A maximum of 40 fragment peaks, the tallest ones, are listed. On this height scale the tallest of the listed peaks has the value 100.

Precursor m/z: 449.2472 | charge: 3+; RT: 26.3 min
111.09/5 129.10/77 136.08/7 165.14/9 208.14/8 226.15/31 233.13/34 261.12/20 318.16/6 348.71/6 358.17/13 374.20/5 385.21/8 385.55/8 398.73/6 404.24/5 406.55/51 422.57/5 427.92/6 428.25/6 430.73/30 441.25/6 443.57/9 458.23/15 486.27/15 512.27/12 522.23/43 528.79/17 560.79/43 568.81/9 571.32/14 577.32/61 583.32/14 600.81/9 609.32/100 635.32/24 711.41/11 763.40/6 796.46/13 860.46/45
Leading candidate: KPPYPKLGGNM[+15.9949]K
Est. probability: 99%
Other contenders: none
PTMs: oxidation on M11; Elemental formula: C61H100N16O16S; Calculated mass: 1344.7224 Da; Explained intensity: 92%; Bond coverage: 7 of 11; Protein match: Plastin-2 (LCP1, P13796); Position in protein: 444-455
Ion assignments:
y5	522.23
y6	635.32
y6(2+)	318.16
y8	860.46
y8(2+)	430.73
y9(2+)	512.27
y10(2+)	560.79
y10(3+)	374.20
y11(2+)	609.32
y11(3+)	406.55
b2	226.15
b4	486.27
b5	583.32
b6	711.41
y1-18	129.10
y5-64	458.23
y6-64	571.32
y8-64	796.46
y10-64(2+)	528.79
y11-64(2+)	577.32
y11-17(2+)	600.81
b2-18	208.14
b7-17(2+)	404.24
precursor-64(3+)	427.92
precursor-17(3+)	443.57
int PY-28	233.13
int PY	261.12
int PPY	358.17
imm Y	136.08
precursor-64(3+) 13C	428.25

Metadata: The sample material stems from Homo sapiens. The fragments were produced by HCD.